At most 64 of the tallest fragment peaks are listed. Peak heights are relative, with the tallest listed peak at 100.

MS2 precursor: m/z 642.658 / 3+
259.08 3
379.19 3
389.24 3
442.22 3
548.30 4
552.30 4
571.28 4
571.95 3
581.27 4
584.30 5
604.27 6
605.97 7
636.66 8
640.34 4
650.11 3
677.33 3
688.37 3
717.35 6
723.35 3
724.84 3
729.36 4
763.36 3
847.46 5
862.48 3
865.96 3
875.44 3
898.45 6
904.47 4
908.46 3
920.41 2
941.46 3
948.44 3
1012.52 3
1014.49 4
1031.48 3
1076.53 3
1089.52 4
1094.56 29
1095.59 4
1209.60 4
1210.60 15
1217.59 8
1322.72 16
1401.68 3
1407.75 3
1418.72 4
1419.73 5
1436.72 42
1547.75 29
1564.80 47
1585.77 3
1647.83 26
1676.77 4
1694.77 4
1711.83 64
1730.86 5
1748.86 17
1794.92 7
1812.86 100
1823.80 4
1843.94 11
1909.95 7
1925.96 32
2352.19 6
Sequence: ITM(ox)QNLN(deam)DRLASYLEK
Posterior probability: 90%
Modifications: oxidation on M3 and deamidation on N7
Calculated mass: 1924.9564 Da
Backbone bonds with an ion: 9 of 15
Protein match: Keratin, type I cytoskeletal 13 (KRT13, P13646)
Location: 106-121
Taxon: Homo sapiens
Precursor neutral mass: 1924.952 Da
Order not fixed by the main ion series: D8-S12, L14-K16
Ion assignments: 389.24 -> y3, 552.30 -> y4, 604.27 -> b5, 636.66 -> precursor-H2O+++, 717.35 -> b6, 1094.56 -> y9, 1209.60 -> y10, 1418.72 -> y12-H2O, 1419.73 -> y12-NH3, 1436.72 -> y12, 1547.75 -> y13-NH3, 1564.80 -> y13, 1694.77 -> y14-NH3, 1711.83 -> y14, 1748.86 -> y15-CH4SO, 1812.86 -> y15, 1925.96 -> precursor

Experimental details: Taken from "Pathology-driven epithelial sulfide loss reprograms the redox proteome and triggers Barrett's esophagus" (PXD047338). This one is from Homo sapiens. Sample details: material: esophageal biopsy. The proteins had been digested by trypsin. Which instrument? timsTOF Pro 2.